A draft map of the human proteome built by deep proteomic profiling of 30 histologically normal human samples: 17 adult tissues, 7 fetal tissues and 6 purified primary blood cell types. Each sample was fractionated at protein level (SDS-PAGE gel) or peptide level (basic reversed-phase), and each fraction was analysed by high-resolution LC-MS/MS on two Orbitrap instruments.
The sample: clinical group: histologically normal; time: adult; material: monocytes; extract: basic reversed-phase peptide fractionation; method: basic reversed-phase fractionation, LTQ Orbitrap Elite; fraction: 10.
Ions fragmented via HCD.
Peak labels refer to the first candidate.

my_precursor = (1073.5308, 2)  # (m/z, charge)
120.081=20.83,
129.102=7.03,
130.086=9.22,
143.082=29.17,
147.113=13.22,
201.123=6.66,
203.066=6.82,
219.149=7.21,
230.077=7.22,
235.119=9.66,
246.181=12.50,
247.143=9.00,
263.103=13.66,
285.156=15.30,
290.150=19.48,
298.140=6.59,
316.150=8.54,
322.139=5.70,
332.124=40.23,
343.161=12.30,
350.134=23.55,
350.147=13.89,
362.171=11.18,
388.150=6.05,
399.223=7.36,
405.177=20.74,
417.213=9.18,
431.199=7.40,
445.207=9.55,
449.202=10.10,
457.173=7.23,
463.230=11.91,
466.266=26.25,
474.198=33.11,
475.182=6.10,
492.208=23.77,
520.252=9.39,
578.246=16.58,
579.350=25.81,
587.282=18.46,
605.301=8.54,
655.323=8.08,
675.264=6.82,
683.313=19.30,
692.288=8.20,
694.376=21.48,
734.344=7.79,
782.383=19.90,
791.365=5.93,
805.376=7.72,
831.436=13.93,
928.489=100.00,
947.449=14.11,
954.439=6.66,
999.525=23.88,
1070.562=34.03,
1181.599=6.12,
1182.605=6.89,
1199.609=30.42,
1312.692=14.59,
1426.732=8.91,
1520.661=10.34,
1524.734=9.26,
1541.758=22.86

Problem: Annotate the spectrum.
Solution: immonium F 120.081 | y1-H2O+ 129.102 | y1-NH3+ 130.086 | b1+ 143.082 | y1+ 147.113 | SI internal 201.123 | DS internal 203.066 | DN internal 230.077 | PH internal 235.119 | y2+ 246.181 | FD internal 263.103 | b2+ 290.150 | DSI-H2O internal 298.140 | DSI internal 316.150 | FDS-H2O internal 332.124 | IDN internal 343.161 | FDS internal 350.134 | PHD internal 350.147 | b3+ 405.177 | DIGY internal 449.202 | PHDI internal 463.230 | y4+ 466.266 | b4-H2O+ 474.198 | b4+ 492.208 | PHDIG internal 520.252 | y5+ 579.350 | b5-H2O+ 587.282 | PHDIGY internal 683.313 | y6+ 694.376 | y7+ 831.436 | y8+ 928.489 | b8+ 947.449 | y9+ 999.525 | y10+ 1070.562 | y11-H2O+ 1181.599 | y11-H2O+ isotope 1182.605 | y11+ 1199.609 | y12+ 1312.692 | y13+ 1426.732 | y14-NH3+ 1524.734 | y14+ 1541.758

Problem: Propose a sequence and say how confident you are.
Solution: [Carbamyl]-VFDSIDNLEAAPHDIGYVK
P(correct): 99%